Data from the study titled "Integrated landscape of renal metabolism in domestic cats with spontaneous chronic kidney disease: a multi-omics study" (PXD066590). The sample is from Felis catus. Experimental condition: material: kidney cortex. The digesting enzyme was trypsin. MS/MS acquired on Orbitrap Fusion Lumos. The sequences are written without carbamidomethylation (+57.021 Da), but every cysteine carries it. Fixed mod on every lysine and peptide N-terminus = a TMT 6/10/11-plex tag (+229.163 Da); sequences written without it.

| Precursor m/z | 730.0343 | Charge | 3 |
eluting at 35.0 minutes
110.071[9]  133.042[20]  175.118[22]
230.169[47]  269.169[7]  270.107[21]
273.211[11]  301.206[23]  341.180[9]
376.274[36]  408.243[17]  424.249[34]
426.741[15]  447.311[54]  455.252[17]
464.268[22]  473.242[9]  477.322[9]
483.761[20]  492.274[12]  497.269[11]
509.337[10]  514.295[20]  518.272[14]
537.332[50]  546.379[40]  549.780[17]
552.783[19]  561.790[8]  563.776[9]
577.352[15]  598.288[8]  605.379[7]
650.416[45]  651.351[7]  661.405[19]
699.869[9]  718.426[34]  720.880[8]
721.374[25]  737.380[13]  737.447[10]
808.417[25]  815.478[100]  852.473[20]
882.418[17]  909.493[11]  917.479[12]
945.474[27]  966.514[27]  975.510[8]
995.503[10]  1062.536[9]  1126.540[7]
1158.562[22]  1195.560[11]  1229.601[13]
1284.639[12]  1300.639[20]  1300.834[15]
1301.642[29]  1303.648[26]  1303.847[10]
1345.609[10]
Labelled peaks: 110.071 immonium H, 133.042 immonium C(cam), 230.169 whole tag, 269.169 b(3) 2+, 270.107 internal-PGD, 376.274 y(1), 408.243 y(6) 2+, 424.249 b(2), 426.741 b(6) 2+, 447.311 y(2), 455.252 b(7) 2+, 483.761 b(8) 2+, 509.337 a(3), 537.332 b(3), 546.379 y(3), 563.776 b(9) 2+, 598.288 b(10)-H2O 2+, 650.416 b(4), 661.405 y(4), 718.426 y(5), 737.447 b(5), 815.478 y(6), 852.473 b(6), 909.493 b(7), 966.514 b(8), 975.510 y(7), 1062.536 y(8), 1126.540 b(9), 1195.560 b(10)-H2O
Candidate sequences:
- GHIISDGGCSCPGDVAK 0.99
PTMs: only the fixed ones | Formula: C85[13C]8H152N24[15N]2O30S2 | Calculated monoisotopic mass: 2187.0818 Da | Explained intensity: 57% | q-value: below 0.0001 | Source protein: GMP reductase (GMPR2, A0ABI8A1I7) | Protein's organism: Felis catus | Measured neutral mass: 2187.081 Da | Order not fixed by the main ion series: G1-H2